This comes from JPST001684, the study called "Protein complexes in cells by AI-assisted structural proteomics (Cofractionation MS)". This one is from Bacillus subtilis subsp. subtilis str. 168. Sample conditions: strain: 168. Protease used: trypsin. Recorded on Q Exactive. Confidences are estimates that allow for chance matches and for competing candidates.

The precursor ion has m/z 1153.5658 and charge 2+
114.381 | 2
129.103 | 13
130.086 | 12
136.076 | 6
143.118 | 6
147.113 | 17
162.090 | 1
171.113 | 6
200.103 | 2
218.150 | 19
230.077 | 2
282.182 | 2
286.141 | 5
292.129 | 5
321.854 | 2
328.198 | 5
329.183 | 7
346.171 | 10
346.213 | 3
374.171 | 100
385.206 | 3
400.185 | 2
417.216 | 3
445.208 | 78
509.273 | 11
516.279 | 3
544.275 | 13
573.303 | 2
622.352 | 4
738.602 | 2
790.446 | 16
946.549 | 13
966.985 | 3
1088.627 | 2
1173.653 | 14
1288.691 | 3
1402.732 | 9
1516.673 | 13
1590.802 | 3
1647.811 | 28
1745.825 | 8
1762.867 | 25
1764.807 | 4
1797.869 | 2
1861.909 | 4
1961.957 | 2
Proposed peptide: (pyro)-QYVAVDGGMNDNIRPALYQAK (0.99)
Error: +0.4 ppm; Bond coverage: 15 of 20; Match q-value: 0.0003; Observed mass: 2305.117 Da; Residues whose order the peaks leave open: Q1-V3, G8-M9, N12-I13, P15-A16
Ions assigned:
114.381 | 2 = none
129.103 | 13 = y1-H2O
130.086 | 12 = y1-NH3
136.076 | 6 = imm. Y
143.118 | 6 = int. VA-CO
147.113 | 17 = y1
162.090 | 1 = none
171.113 | 6 = int. VA
200.103 | 2 = int. QA
218.150 | 19 = y2
230.077 | 2 = int. ND
282.182 | 2 = int. PAL
286.141 | 5 = int. AVD
292.129 | 5 = int. YQ
321.854 | 2 = none
328.198 | 5 = y3-H2O
329.183 | 7 = y3-NH3
346.171 | 10 = a3
346.213 | 3 = y3
374.171 | 100 = b3
385.206 | 3 = int. VAVD
400.185 | 2 = none
417.216 | 3 = a4
445.208 | 78 = b4
509.273 | 11 = y4
516.279 | 3 = a5
544.275 | 13 = b5
573.303 | 2 = int. PALYQ
622.352 | 4 = y5
738.602 | 2 = none
790.446 | 16 = y7
946.549 | 13 = y8
966.985 | 3 = y18 2+
1088.627 | 2 = none
1173.653 | 14 = y10
1288.691 | 3 = y11
1402.732 | 9 = y12
1516.673 | 13 = b14
1590.802 | 3 = y14
1647.811 | 28 = y15
1745.825 | 8 = y16-NH3
1762.867 | 25 = y16
1764.807 | 4 = none
1797.869 | 2 = b17
1861.909 | 4 = y17
1961.957 | 2 = none